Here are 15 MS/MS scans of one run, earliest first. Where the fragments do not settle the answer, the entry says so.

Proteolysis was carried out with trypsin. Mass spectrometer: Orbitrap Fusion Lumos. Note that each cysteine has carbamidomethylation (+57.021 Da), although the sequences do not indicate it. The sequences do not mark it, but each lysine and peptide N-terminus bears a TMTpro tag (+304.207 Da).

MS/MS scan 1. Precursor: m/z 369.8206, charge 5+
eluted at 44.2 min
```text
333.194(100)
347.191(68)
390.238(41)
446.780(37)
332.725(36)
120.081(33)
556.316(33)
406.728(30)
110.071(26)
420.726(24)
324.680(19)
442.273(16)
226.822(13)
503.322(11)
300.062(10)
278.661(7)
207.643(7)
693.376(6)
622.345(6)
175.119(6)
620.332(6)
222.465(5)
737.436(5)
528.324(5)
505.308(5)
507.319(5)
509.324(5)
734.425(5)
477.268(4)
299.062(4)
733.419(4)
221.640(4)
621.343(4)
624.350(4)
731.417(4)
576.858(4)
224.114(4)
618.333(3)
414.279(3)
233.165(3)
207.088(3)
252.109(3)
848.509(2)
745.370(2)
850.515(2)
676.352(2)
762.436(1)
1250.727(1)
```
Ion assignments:
mz,ion
175.119,y1
332.725,y3²⁺
390.238,y4²⁺
446.780,y5²⁺
503.322,y6²⁺
576.858,y7²⁺
442.273,b1
221.640,b1²⁺
556.316,b2
278.661,b2²⁺
693.376,b3
347.191,b3²⁺
420.726,b4²⁺
477.268,b5²⁺
762.436,y4-NH3
676.352,b3-NH3
414.279,a1
528.324,a2
224.114,internal NH-CO
252.109,internal NH
110.071,immonium H
120.081,immonium F
Best hit: HNHFLLN(deam)GKR [99%]
Formula: C71[13C]14H135N21[15N]4O20
Calculated monoisotopic mass: 1844.0666 Da
Backbone bonds with an ion: 8 of 9
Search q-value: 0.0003

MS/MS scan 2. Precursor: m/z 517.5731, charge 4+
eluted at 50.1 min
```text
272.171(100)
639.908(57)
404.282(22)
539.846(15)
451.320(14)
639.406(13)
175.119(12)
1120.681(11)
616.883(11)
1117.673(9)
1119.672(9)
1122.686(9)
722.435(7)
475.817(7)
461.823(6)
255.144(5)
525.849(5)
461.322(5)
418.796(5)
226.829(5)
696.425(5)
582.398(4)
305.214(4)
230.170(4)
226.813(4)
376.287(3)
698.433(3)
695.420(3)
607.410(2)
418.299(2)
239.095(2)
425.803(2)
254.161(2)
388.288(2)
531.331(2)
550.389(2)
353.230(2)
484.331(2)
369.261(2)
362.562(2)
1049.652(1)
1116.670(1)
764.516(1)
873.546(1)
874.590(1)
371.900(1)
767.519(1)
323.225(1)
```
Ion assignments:
mz,ion
451.320,y1
550.389,y2
607.410,y3
722.435,y4
404.282,b1
418.796,b2²⁺
475.817,b3²⁺
539.846,b4²⁺
616.883,b6²⁺
531.331,b4-NH3²⁺
376.287,a1
305.214,cleaved tag
Best hit: VKNQPGIN(deam)GVK [90%]
Formula: C74[13C]21H162N18[15N]6O25
Calculated monoisotopic mass: 2066.2670 Da
Backbone bonds with an ion: 9 of 10

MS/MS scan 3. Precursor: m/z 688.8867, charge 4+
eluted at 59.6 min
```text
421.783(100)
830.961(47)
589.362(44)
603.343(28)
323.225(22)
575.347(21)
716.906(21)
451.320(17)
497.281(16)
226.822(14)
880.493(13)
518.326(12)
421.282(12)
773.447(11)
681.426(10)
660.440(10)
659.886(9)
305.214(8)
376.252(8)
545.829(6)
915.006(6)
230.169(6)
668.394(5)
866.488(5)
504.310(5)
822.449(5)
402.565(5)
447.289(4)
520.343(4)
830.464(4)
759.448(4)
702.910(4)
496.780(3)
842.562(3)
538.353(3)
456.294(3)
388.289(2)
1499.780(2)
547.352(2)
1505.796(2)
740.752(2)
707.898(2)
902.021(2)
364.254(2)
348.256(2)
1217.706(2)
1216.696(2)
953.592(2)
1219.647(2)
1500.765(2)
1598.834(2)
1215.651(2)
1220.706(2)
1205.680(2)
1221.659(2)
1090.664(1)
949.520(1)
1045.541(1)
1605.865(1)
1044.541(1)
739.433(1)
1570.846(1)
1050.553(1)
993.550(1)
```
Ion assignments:
mz,ion
1205.680,b8
603.343,b8²⁺
659.886,b9²⁺
716.906,b10²⁺
773.447,b11²⁺
830.961,b12²⁺
707.898,b10-H2O²⁺
822.449,b12-NH3²⁺
348.256,a1
Best hit: AREAFQVVLNLDPDN(deam)ELAK via the M+1 peak [35%]; or AREAFQVVLNLDPDNELAK via the M+2 peak [25%]

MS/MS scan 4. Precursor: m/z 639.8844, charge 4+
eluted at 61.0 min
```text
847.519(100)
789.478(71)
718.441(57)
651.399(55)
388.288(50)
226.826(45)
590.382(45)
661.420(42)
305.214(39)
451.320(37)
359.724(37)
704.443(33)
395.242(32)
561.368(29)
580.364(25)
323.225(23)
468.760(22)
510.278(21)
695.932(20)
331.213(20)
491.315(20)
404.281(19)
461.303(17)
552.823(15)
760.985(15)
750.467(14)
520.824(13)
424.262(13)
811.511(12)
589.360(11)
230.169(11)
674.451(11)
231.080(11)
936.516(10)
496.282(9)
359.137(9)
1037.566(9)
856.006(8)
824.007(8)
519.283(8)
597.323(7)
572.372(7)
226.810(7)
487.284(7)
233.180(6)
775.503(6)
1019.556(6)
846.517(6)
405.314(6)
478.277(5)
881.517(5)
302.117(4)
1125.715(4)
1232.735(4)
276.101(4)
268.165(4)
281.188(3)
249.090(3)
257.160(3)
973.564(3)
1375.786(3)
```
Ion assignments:
mz,ion
451.320,y1
580.364,y2
651.399,y3
750.467,y4
847.519,y5
424.262,y5²⁺
704.443,y7²⁺
760.985,y8²⁺
811.511,y9²⁺
695.932,y7-NH3²⁺
268.165,internal PVA
674.451,internal LQK
775.503,internal TLQK
305.214,cleaved tag
Best hit: ISVAGAMTLQKPVAEK via the M+1 peak [75%]; or ISVGAAMTLQKPVAEK via the M+1 peak [10%]

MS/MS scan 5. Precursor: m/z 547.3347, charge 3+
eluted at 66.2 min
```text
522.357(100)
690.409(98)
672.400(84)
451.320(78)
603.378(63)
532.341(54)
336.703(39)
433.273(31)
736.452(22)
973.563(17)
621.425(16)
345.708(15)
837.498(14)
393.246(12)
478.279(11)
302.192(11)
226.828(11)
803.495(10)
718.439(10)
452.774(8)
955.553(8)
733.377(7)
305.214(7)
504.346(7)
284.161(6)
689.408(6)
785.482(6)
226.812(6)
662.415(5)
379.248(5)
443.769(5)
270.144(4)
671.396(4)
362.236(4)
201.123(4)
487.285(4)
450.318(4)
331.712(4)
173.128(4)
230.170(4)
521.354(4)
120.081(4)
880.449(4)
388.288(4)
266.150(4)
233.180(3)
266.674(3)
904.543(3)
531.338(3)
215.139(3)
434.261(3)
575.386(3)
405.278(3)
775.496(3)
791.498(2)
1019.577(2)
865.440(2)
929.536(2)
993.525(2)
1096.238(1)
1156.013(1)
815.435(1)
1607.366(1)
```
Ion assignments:
mz,ion
451.320,y1
522.357,y2
621.425,y3
736.452,y4
837.498,y5
362.236,b1
433.273,b2
532.341,b3
603.378,b4
690.409,b5
803.495,b6
904.543,b7
1019.577,b8
718.439,y4-H2O
672.400,b5-H2O
785.482,b6-H2O
405.278,a2
504.346,a3
575.386,a4
662.415,a5
775.496,a6
173.128,internal SL-CO
201.123,internal SL
215.139,internal LT
305.214,cleaved tag
Best hit: GAVASLTS(fo)VAK [90%]
Formula: C60[13C]14H128N14[15N]4O22
Calculated monoisotopic mass: 1638.9802 Da
Backbone bonds with an ion: 10 of 10
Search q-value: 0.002

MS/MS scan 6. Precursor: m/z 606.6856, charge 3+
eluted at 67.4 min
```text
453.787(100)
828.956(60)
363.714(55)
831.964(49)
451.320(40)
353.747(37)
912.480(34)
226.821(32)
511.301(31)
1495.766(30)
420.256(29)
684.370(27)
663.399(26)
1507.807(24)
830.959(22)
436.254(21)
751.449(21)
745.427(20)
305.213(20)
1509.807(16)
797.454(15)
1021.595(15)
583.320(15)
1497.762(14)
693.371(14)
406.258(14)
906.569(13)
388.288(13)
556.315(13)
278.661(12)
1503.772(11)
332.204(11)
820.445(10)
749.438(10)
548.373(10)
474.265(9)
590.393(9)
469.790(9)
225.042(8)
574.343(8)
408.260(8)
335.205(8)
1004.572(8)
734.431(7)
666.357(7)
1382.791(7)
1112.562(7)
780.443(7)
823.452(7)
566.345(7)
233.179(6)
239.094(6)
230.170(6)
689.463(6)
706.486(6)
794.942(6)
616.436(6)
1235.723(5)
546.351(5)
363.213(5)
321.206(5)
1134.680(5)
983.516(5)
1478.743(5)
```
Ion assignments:
mz,ion
451.320,y1
706.486,y3
353.747,y3²⁺
906.569,y5
453.787,y5²⁺
1021.595,y6
511.301,y6²⁺
1134.680,y7
1235.723,y8
1382.791,y9
436.254,b1
583.320,b2
684.370,b3
797.454,b4
912.480,b5
983.516,b6
1112.562,b7
590.393,y2-NH3
689.463,y3-NH3
1004.572,y6-NH3
666.357,b3-H2O
408.260,a1
305.213,cleaved tag
Best hit: MFTIN(deam)AEVRK [99%]
Formula: C69[13C]14H138N16[15N]4O22S
Calculated monoisotopic mass: 1817.0366 Da
Backbone bonds with an ion: 8 of 9
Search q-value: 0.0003

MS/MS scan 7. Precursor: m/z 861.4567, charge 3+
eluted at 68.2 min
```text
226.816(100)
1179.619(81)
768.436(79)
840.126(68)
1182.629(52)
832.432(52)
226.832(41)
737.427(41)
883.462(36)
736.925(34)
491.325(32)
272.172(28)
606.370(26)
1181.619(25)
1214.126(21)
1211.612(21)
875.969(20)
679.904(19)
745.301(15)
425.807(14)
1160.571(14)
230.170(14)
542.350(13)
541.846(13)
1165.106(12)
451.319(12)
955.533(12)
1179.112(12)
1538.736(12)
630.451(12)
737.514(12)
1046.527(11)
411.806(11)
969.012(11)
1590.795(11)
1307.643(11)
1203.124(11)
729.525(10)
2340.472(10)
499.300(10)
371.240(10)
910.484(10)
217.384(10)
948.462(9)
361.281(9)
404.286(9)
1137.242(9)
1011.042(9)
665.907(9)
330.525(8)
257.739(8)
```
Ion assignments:
mz,ion
272.172,y2
371.240,y3
499.300,y4
832.432,y7
737.514,b1
425.807,b2²⁺
491.325,b3²⁺
541.846,b4²⁺
606.370,b5²⁺
679.904,b6²⁺
736.925,b7²⁺
875.969,b9²⁺
969.012,b11²⁺
768.436,y7-CH4SO
883.462,y8-CH4SO
1046.527,y9-CH4SO
1160.571,y10-CH4SO
1307.643,y11-CH4SO
910.484,b10-H2O²⁺
840.126,precursor-CH4SO³⁺
542.350,b4²⁺ 13C
737.427,b7²⁺ 13C
Best hit: KLMTEFNYN(deam)SVM(ox)QVPR [95%]
Formula: C102[13C]14H186N24[15N]4O33S2
Calculated monoisotopic mass: 2581.3530 Da
Backbone bonds with an ion: 12 of 15

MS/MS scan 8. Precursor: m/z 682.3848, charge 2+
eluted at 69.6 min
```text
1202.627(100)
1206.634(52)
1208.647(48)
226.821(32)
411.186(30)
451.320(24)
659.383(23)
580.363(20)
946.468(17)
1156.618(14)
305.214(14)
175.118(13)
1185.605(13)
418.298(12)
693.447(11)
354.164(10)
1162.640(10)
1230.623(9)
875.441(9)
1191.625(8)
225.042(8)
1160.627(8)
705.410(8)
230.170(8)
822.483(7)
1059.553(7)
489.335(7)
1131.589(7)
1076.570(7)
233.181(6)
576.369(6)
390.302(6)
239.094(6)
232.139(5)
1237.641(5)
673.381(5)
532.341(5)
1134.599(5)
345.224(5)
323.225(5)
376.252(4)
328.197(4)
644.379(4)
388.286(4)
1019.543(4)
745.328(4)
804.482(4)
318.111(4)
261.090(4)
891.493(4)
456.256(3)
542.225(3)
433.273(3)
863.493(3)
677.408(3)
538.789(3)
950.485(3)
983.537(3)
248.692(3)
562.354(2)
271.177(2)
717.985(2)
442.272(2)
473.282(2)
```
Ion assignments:
mz,ion
175.118,y1
345.224,y3
473.282,y4
875.441,y7
946.468,y8
418.298,b1
489.335,b2
576.369,b3
705.410,b4
891.493,b5
1019.543,b6
1076.570,b7
271.177,y2-NH3
328.197,y3-NH3
456.256,y4-NH3
390.302,a1
863.493,a5
673.381,precursor-H2O²⁺
305.214,cleaved tag
Best hit: LAST(fo)WQGIR [85%]; or LAS(fo)TWQGIR [5%]
Formula: C55[13C]7H99N15[15N]2O17
Calculated monoisotopic mass: 1362.7580 Da
Backbone bonds with an ion: 8 of 8
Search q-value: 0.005

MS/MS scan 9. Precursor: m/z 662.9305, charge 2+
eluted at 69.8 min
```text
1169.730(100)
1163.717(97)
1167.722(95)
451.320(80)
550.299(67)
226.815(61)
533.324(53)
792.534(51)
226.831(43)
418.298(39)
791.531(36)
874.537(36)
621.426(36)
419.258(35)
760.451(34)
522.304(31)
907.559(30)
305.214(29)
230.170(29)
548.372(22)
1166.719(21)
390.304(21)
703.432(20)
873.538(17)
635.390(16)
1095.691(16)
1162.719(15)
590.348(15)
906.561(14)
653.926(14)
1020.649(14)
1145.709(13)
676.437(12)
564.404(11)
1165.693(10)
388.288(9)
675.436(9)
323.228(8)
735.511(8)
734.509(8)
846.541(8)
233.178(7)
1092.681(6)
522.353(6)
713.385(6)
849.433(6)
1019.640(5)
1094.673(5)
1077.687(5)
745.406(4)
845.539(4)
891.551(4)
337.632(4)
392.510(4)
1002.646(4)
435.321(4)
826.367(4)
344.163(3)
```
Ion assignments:
mz,ion
451.320,y1
564.404,y2
621.426,y3
734.509,y4
791.531,y5
906.561,y6
418.298,b1
533.324,b2
590.348,b3
703.432,b4
760.451,b5
873.538,b6
390.304,a1
675.436,a4
845.539,a6
305.214,cleaved tag
676.437,a4 13C
735.511,y4 13C
792.534,y5 13C
846.541,a6 13C
874.537,b6 13C
907.559,y6 13C
Best hit: IDGLGIK via the M+1 peak [99%]
Formula: C48[13C]14H108N10[15N]4O16
Calculated monoisotopic mass: 1322.8419 Da
Backbone bonds with an ion: 6 of 6
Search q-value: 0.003

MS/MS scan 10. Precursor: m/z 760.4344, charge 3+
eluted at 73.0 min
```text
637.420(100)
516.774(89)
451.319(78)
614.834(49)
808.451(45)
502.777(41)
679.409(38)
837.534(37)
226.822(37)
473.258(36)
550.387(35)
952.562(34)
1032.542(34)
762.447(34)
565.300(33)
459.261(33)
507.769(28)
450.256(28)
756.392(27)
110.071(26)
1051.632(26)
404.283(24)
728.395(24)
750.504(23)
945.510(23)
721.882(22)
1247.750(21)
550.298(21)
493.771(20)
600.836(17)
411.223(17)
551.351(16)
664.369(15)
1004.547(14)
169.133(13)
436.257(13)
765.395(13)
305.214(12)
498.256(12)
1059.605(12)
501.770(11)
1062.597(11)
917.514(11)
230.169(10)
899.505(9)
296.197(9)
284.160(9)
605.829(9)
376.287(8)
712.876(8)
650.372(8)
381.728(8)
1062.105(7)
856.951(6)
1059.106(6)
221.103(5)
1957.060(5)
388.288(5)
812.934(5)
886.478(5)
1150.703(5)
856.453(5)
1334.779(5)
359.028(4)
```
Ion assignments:
mz,ion
451.319,y1
550.387,y2
637.420,y3
750.504,y4
837.534,y5
952.562,y6
1051.632,y7
1150.703,y8
1247.750,y9
1334.779,y10
404.283,b1
551.351,b2
679.409,b3
808.451,b4
945.510,b5
473.258,b5²⁺
1032.542,b6
516.774,b6²⁺
565.300,b7²⁺
614.834,b8²⁺
664.369,b9²⁺
721.882,b10²⁺
765.395,b11²⁺
507.769,b6-H2O²⁺
605.829,b8-H2O²⁺
712.876,b10-H2O²⁺
756.392,b11-H2O²⁺
812.934,b12-H2O²⁺
856.453,b13-H2O²⁺
376.287,a1
917.514,a5
1004.547,a6
284.160,internal SPV
296.197,internal PVV
411.223,internal PVVD
498.256,internal PVVDS
110.071,immonium H
305.214,cleaved tag
856.951,b13-H2O²⁺ 13C
Best hit: VFQT(fo)HSPVVDSISVK [55%]; or VFQTHS(fo)PVVDSISVK [30%]

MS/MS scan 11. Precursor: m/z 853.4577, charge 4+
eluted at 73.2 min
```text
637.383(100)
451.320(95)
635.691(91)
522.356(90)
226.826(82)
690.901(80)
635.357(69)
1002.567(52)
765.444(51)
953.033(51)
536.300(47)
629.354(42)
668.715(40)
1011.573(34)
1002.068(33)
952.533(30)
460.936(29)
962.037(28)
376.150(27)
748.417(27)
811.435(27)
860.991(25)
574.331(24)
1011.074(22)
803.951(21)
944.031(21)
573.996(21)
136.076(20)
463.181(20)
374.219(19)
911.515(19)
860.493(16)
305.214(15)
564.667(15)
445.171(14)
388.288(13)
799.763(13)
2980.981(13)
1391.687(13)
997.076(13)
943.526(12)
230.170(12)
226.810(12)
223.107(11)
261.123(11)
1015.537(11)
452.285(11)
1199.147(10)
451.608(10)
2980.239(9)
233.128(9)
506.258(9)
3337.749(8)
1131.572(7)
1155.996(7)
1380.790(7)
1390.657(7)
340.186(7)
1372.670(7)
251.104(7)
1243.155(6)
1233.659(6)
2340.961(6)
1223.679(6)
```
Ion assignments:
mz,ion
451.320,y1
522.356,y2
637.383,y3
765.444,y4
1015.537,y6
452.285,b1
811.435,b4
1380.790,b6
690.901,b6²⁺
460.936,b6³⁺
803.951,b8²⁺
536.300,b8³⁺
860.493,b9²⁺
573.996,b9³⁺
1011.074,b12²⁺
748.417,y4-NH3
1372.670,y9-H2O
952.533,b11-H2O²⁺
953.033,b11-NH3²⁺
1002.068,b12-H2O²⁺
1002.567,b12-NH3²⁺
1233.659,b16-NH3²⁺
223.107,internal SY-CO
233.128,internal PY-CO
251.104,internal SY
261.123,internal PY
340.186,internal PEI
376.150,internal PYD
463.181,internal PYDS
136.076,immonium Y
305.214,cleaved tag
574.331,b9³⁺ 13C
860.991,b9²⁺ 13C
1011.573,b12²⁺ 13C
Best hit: FIMDKHPEITTVPYDSYQN(deam)AK [99%]
Formula: C137[13C]21H243N29[15N]6O45S
Calculated monoisotopic mass: 3409.8050 Da
Backbone bonds with an ion: 11 of 20
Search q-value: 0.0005

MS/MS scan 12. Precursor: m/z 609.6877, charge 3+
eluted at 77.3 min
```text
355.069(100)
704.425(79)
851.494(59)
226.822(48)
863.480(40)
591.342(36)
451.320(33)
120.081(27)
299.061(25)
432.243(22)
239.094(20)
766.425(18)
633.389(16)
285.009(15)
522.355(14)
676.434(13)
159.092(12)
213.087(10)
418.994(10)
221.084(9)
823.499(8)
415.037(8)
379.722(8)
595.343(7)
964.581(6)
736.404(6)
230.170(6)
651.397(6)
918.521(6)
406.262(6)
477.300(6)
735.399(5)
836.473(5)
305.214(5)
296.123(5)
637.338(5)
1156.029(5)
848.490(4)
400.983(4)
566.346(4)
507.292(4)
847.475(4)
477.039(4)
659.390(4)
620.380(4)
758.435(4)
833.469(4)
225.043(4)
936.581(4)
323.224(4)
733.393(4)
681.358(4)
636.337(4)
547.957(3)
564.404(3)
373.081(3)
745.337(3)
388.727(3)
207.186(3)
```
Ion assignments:
mz,ion
451.320,y1
522.355,y2
651.397,y3
766.425,y4
863.480,y5
432.243,y5²⁺
406.262,b1
477.300,b2
591.342,b4
704.425,b5
851.494,b6
964.581,b7
633.389,y3-H2O
676.434,a5
823.499,a6
936.581,a7
213.087,internal PD
120.081,immonium F
305.214,cleaved tag
Best hit: TAGGLFIPDT(fo)AK [90%]
Formula: C71[13C]14H137N15[15N]4O24
Calculated monoisotopic mass: 1826.0435 Da
Backbone bonds with an ion: 10 of 11
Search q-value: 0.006

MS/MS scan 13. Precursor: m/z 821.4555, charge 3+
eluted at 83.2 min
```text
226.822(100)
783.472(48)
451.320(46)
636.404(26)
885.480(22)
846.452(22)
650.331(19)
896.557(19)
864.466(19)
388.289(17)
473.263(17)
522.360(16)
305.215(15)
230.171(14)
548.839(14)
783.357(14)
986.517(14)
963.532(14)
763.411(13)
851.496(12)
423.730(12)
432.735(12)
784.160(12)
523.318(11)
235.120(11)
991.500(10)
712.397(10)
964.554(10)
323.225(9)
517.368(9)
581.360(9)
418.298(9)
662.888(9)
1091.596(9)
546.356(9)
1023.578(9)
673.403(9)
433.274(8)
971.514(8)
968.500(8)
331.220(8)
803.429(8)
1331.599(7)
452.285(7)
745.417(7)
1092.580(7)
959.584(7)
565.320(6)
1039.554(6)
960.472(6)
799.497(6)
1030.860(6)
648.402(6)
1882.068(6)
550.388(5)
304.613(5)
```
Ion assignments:
mz,ion
451.320,y1
712.397,y3
1023.578,y6
650.331,b3
763.411,b4
864.466,b5
963.532,b6
1091.596,b7
648.402,y3-CH4SO
959.584,y6-CH4SO
846.452,b5-H2O
305.215,cleaved tag
Best hit: SEELTVQLFSPTINM(ox)K via the M+1 peak [99%]
Formula: C97[13C]14H183N21[15N]4O34S
Calculated monoisotopic mass: 2460.3431 Da
Backbone bonds with an ion: 8 of 15
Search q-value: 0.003

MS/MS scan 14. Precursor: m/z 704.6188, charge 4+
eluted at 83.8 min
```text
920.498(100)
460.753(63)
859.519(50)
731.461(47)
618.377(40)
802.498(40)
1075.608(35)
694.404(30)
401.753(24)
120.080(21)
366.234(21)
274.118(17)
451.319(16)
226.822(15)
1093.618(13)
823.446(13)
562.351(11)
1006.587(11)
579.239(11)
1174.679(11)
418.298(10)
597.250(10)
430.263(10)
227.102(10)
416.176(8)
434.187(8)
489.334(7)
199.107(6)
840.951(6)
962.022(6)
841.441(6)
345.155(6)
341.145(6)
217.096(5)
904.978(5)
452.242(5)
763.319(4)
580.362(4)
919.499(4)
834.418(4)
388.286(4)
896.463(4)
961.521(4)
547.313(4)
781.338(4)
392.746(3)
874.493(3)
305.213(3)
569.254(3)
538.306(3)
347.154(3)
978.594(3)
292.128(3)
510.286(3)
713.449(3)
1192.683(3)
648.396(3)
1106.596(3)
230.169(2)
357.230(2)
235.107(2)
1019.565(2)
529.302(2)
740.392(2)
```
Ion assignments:
mz,ion
618.377,b3
731.461,b4
802.498,b5
859.519,b6
1006.587,b7
1093.618,b8
713.449,b4-H2O
1075.608,b8-H2O
978.594,a7
274.118,internal GFS-H2O
292.128,internal GFS
120.080,immonium F
305.213,cleaved tag
Best hit: ELALAGFSQDNLSRMEEDILTR via the M+3 peak [35%]; or ELAALGFSQDNLSRMEEDILTR via the M+3 peak [10%]

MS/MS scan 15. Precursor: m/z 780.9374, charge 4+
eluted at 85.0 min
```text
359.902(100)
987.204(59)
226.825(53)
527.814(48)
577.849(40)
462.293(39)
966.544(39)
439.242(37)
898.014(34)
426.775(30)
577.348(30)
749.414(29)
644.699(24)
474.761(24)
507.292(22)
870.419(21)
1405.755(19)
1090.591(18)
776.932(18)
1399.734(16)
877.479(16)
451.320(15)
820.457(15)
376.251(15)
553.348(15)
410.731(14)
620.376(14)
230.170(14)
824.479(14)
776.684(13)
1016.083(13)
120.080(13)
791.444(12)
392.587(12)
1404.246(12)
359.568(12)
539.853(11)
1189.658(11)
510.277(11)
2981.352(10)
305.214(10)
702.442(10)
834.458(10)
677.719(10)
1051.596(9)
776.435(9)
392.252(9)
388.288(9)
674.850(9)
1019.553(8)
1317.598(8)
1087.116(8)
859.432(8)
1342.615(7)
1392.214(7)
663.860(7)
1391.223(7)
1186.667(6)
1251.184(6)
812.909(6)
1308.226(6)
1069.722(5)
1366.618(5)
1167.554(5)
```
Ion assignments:
mz,ion
451.320,y1
1069.722,y4
824.479,y9²⁺
898.014,y10²⁺
966.544,y11²⁺
644.699,y11³⁺
1016.083,y12²⁺
677.719,y12³⁺
1051.596,y13²⁺
1087.116,y14²⁺
1186.667,y17²⁺
791.444,y17³⁺
1251.184,y18²⁺
834.458,y18³⁺
376.251,b1
507.292,b2
620.376,b3
749.414,b4
820.457,b5
877.479,b6
1019.553,b8
1090.591,b9
1189.658,b10
663.860,b11²⁺
812.909,b13²⁺
870.419,b14²⁺
776.435,precursor-H2O⁴⁺
776.684,precursor-NH3⁴⁺
120.080,immonium F
305.214,cleaved tag
776.932,precursor-NH3⁴⁺ 13C
Best hit: AMIEAGAAAVHFEDQLASVKK with a sodium ion in place of a proton (+21.982 Da) (unlocalised) [90%]